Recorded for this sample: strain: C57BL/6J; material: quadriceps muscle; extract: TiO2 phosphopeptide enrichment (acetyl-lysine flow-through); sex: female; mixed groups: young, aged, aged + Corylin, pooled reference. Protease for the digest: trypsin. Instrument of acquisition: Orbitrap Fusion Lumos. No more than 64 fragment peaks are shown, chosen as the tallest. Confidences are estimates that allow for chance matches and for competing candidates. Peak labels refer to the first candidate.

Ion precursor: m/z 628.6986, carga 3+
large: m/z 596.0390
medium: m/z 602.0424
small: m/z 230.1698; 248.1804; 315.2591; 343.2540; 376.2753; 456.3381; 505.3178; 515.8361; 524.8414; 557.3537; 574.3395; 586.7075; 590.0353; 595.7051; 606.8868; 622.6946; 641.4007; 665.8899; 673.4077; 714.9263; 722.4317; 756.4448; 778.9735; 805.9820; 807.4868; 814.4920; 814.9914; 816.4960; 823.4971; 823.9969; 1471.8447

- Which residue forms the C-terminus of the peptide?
  Lysine (K)

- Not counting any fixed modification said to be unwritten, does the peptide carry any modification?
  The answer is yes: a TMT 6/10/11-plex tag on the N-terminus, a TMT 6/10/11-plex tag on K6, phosphorylation on S8 and a TMT 6/10/11-plex tag on K10.

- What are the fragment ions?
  {"parent-H3PO4+++": 596.0390, "intact tag": 230.1698, "y5-H3PO4++": 515.8361, "b5+": 756.4448, "y9-H3PO4++": 722.4317, "y1+": 376.2753, "y8-H3PO4++": 665.8899, "b1+": 343.2540, "y2+": 505.3178, "b6++": 557.3537, "b2+": 456.3381, "b8-H3PO4++": 641.4007, "b7++": 606.8868, "a1+": 315.2591, "y3-H3PO4+": 574.3395, "parent-H2O+++": 622.6946, "y4-H3PO4+": 673.4077}

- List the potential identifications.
  [TMT6plex]-LLGQDK[TMT6plex]VS[Phospho]EK[TMT6plex]
Certainty: confident

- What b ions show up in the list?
  b1, b2, b5, b6 and b7.